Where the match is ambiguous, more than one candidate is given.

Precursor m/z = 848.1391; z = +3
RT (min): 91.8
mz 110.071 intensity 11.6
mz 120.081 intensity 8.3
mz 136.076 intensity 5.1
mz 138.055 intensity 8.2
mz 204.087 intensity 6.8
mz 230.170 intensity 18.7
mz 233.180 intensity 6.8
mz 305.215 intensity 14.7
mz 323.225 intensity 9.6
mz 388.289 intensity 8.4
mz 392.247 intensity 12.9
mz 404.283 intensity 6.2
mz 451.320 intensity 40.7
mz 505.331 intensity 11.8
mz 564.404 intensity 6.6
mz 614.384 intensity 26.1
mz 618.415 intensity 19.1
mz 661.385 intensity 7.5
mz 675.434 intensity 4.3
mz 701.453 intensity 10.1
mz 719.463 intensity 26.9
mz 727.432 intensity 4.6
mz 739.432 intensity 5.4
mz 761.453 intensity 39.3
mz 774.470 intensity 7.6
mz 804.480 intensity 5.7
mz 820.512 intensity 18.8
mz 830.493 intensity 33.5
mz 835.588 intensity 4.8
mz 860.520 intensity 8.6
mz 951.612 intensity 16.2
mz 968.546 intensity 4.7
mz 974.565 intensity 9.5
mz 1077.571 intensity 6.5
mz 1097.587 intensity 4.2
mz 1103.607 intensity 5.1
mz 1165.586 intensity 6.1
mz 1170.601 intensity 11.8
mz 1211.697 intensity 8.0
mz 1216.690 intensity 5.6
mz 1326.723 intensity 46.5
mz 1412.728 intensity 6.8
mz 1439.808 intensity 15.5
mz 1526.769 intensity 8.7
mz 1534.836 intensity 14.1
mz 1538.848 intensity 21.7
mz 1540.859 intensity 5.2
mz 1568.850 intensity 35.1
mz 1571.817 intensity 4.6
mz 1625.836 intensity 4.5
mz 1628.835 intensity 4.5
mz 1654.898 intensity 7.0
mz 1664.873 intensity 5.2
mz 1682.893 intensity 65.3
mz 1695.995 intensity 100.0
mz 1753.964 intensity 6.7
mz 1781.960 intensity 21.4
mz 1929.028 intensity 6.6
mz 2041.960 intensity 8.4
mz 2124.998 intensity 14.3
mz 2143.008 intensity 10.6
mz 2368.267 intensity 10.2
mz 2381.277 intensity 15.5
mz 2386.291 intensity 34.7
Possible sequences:
#1 (tmtpro)-VK(tmtpro)DMEDLENVFYK(tmtpro) | 0.99
Chemical formula: C97[13C]21H187N19[15N]6O33S; Theoretical neutral mass: 2541.3970 Da; Error: -0.6 ppm; Explained intensity: 43%
Assigned peaks:
mz 110.071 intensity 11.6 "?"
mz 120.081 intensity 8.3 "immonium F"
mz 136.076 intensity 5.1 "immonium Y"
mz 138.055 intensity 8.2 "?"
mz 204.087 intensity 6.8 "?"
mz 230.170 intensity 18.7 "?"
mz 233.180 intensity 6.8 "?"
mz 305.215 intensity 14.7 "cleaved tag"
mz 323.225 intensity 9.6 "?"
mz 388.289 intensity 8.4 "?"
mz 392.247 intensity 12.9 "?"
mz 404.283 intensity 6.2 "b1"
mz 451.320 intensity 40.7 "y1"
mz 505.331 intensity 11.8 "?"
mz 564.404 intensity 6.6 "?"
mz 614.384 intensity 26.1 "y2"
mz 618.415 intensity 19.1 "?"
mz 661.385 intensity 7.5 "?"
mz 675.434 intensity 4.3 "?"
mz 701.453 intensity 10.1 "?"
mz 719.463 intensity 26.9 "?"
mz 727.432 intensity 4.6 "?"
mz 739.432 intensity 5.4 "?"
mz 761.453 intensity 39.3 "y3"
mz 774.470 intensity 7.6 "?"
mz 804.480 intensity 5.7 "?"
mz 820.512 intensity 18.8 "?"
mz 830.493 intensity 33.5 "?"
mz 835.588 intensity 4.8 "?"
mz 860.520 intensity 8.6 "y4"
mz 951.612 intensity 16.2 "b3"
mz 968.546 intensity 4.7 "?"
mz 974.565 intensity 9.5 "y5"
mz 1077.571 intensity 6.5 "?"
mz 1097.587 intensity 4.2 "?"
mz 1103.607 intensity 5.1 "y6"
mz 1165.586 intensity 6.1 "?"
mz 1170.601 intensity 11.8 "?"
mz 1211.697 intensity 8.0 "b5"
mz 1216.690 intensity 5.6 "y7"
mz 1326.723 intensity 46.5 "b6"
mz 1412.728 intensity 6.8 "?"
mz 1439.808 intensity 15.5 "b7"
mz 1526.769 intensity 8.7 "?"
mz 1534.836 intensity 14.1 "?"
mz 1538.848 intensity 21.7 "?"
mz 1540.859 intensity 5.2 "a8"
mz 1568.850 intensity 35.1 "b8"
mz 1571.817 intensity 4.6 "?"
mz 1625.836 intensity 4.5 "?"
mz 1628.835 intensity 4.5 "?"
mz 1654.898 intensity 7.0 "a9"
mz 1664.873 intensity 5.2 "b9-H2O"
mz 1682.893 intensity 65.3 "b9"
mz 1695.995 intensity 100.0 "?"
mz 1753.964 intensity 6.7 "a10"
mz 1781.960 intensity 21.4 "b10"
mz 1929.028 intensity 6.6 "b11"
mz 2041.960 intensity 8.4 "?"
mz 2124.998 intensity 14.3 "?"
mz 2143.008 intensity 10.6 "?"
mz 2368.267 intensity 10.2 "?"
mz 2381.277 intensity 15.5 "?"
mz 2386.291 intensity 34.7 "?"

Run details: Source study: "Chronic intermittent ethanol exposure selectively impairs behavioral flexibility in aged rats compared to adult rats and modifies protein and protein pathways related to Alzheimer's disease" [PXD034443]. The sample derives from Rattus norvegicus. Experimental condition: material: hippocampus; time: young adult (8 weeks old at start); tmt mix: ethanol gavage and water gavage rats; fraction: 6. Digestion was done with trypsin. MS used: Q Exactive HF.